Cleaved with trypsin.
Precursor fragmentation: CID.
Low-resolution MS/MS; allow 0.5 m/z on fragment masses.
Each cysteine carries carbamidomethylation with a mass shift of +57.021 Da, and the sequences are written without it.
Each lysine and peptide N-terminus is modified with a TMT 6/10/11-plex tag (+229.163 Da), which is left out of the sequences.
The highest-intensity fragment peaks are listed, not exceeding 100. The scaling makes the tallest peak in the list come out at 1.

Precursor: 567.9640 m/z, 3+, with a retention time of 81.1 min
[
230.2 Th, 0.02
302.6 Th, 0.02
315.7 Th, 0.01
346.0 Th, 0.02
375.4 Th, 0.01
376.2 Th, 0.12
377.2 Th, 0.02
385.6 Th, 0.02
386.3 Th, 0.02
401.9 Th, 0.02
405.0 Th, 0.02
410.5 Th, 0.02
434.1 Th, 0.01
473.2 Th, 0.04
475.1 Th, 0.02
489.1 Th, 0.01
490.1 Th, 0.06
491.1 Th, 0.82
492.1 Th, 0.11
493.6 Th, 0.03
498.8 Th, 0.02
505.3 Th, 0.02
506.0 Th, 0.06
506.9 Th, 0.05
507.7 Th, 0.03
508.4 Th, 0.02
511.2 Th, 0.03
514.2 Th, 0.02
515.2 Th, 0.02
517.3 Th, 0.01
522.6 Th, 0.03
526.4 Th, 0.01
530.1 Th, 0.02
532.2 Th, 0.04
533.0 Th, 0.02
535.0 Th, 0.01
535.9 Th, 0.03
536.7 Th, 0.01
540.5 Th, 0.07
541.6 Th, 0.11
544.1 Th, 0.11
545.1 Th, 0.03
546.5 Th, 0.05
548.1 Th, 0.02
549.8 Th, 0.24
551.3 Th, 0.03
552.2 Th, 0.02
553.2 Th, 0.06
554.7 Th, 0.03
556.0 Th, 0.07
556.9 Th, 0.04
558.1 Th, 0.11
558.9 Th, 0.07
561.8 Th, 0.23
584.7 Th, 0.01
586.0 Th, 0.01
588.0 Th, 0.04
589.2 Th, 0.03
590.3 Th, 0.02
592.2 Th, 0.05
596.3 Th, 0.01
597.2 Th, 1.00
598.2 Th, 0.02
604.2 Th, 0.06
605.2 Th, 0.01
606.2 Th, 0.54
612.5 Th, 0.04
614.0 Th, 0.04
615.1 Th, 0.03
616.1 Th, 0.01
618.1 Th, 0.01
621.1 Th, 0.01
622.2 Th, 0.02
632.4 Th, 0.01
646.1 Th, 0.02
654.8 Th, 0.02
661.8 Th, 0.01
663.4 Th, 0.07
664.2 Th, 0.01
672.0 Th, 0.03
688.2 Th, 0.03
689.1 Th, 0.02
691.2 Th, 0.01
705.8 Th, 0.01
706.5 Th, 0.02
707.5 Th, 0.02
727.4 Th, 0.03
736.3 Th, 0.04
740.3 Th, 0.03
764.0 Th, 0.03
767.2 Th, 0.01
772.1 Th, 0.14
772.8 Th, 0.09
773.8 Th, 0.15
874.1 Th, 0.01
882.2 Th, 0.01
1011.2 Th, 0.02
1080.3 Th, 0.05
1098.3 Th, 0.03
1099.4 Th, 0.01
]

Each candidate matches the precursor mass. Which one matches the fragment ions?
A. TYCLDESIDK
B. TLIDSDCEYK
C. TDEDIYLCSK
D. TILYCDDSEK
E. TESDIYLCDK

Option: A; peptide: TYCLDESIDK. Totals of matched b and y ions: 12 for A, 4 for B, 3 for C, 6 for D and 4 for E.

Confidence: 0.98
Fragment annotation: y1+ +K = 376.2, y2+ +D = 491.1, y3+ +I = 604.2, b7+ = 1098.3, b7++ = 549.8, b8++ +I = 606.2, y2-H2O+ = 473.2, b8-H2O++ = 597.2, prec-H2O+++ = 561.8, y1+ iso1 = 377.2, y2+ iso1 = 492.1, y3+ iso1 = 605.2, b7+ iso1 = 1099.4